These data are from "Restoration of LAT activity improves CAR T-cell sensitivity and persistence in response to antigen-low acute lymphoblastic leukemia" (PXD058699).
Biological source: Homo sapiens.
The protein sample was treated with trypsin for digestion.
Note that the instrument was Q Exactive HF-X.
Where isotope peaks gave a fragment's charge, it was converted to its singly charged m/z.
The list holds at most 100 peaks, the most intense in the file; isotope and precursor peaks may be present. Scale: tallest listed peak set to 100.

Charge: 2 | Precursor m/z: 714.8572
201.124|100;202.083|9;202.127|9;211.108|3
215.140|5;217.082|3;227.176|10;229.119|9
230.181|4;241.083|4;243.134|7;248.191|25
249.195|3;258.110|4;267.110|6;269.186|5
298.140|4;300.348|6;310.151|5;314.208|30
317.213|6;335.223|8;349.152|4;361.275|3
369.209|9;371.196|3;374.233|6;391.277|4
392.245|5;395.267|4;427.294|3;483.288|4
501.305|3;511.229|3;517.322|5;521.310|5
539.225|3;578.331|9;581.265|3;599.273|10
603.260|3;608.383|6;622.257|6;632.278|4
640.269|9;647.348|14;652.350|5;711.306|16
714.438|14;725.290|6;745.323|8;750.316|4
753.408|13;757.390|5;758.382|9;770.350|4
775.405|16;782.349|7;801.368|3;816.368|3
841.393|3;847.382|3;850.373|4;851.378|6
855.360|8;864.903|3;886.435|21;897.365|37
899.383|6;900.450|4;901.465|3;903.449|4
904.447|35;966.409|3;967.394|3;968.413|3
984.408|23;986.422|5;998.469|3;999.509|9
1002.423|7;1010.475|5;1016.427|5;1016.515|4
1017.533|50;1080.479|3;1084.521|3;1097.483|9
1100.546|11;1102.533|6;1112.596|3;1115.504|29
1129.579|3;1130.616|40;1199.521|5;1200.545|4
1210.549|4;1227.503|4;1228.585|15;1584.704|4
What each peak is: y2 +PK(+4.03) at 248.191, y3 +S at 335.223, y4 +G at 392.245, y6 +S(+79.97)W at 745.323, y8 +EQ at 1002.423, y9 +I at 1115.504, y10 +I at 1228.585, b2 +TV at 201.124, b3 +I at 314.208, b4 +I at 427.294, y2-H2O at 230.181, y3-H2O at 317.213, y4-H2O at 374.233, y6-H3PO4 at 647.348, y7-H3PO4 at 775.405, y8-H3PO4 at 904.447, y8-H2O at 984.408, y9-H3PO4 at 1017.533, y10-H3PO4 at 1130.616, internal-IE-CO at 215.140, internal-II at 227.176, internal-IE at 243.134, internal-EQ at 258.110, internal-IEQ at 371.196, b2 13C at 202.127, y2 13C at 249.195
Proposed sequence: TVIIEQS(+79.97)WGSPK(+4.03)
Chance of being right: 99%
PTMs: phosphorylation on S7 and a SILAC label on K12 | Elemental formula: C61H94[2H]4N15O22P | Backbone bonds with an ion: 7 of 11 | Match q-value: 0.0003 | Source protein: 60 kDa heat shock protein, mitochondrial (HSPD1, P10809) | Protein positions: 61-72 | Protein's organism: Homo sapiens